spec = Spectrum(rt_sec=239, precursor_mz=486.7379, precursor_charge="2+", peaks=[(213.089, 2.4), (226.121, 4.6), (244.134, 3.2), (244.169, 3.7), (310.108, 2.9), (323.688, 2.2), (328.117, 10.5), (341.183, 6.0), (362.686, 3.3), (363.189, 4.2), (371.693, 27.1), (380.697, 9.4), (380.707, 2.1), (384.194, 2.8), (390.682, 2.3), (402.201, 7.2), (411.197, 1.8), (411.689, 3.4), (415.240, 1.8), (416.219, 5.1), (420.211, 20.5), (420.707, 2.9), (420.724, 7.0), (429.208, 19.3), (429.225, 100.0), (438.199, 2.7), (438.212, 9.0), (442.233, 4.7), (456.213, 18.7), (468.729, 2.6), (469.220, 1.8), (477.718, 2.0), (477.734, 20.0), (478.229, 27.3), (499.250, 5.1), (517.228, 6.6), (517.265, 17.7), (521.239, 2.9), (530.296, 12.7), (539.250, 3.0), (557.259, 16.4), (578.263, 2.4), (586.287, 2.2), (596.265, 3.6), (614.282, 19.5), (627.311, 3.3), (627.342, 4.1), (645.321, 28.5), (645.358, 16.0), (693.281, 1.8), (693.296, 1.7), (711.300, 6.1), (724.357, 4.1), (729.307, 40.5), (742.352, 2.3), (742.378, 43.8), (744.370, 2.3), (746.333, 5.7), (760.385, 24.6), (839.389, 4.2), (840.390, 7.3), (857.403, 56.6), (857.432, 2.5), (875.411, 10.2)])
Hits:
* DPDKTGDKP: 99%
Molecular formula: C40H65N11O17
Error: +5.4 ppm
Intensity explained: 80%
Bond coverage: 8 of 8
Stretches of unproven order: none
Matched peaks: b2 (213.09), y2 (244.17), b3-H2O (310.11), b3 (328.12), y3-H2O (341.18), y7-H2O++ (371.69), y7++ (380.70), internal-DKTG (402.20), y4 (416.22), y8-H2O++ (420.21), y8-NH3++ (420.71), b8++ (429.21), y8++ (429.23), b4-H2O (438.20), internal-PDKT (442.23), b4 (456.21), p-H2O++ (477.73), p-NH3++ (478.23), y5-H2O (499.25), y5 (517.27), b5-H2O (539.25), b5 (557.26), a6 (586.29), b6-H2O (596.27), b6 (614.28), y6-H2O (627.34), y6 (645.36), b7-H2O (711.30), b7 (729.31), y7-H2O (742.38), y7 (760.39), b8-H2O (839.39), b8-NH3 (840.39), b8 (857.40), y8 (857.43)

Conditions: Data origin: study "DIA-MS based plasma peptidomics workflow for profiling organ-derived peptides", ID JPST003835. The sample originates from Mus musculus. Sample details: material: liver; extract: endogenous peptide extract. Sample preparation did not include digestion with a protease. Recorded on timsTOF HT.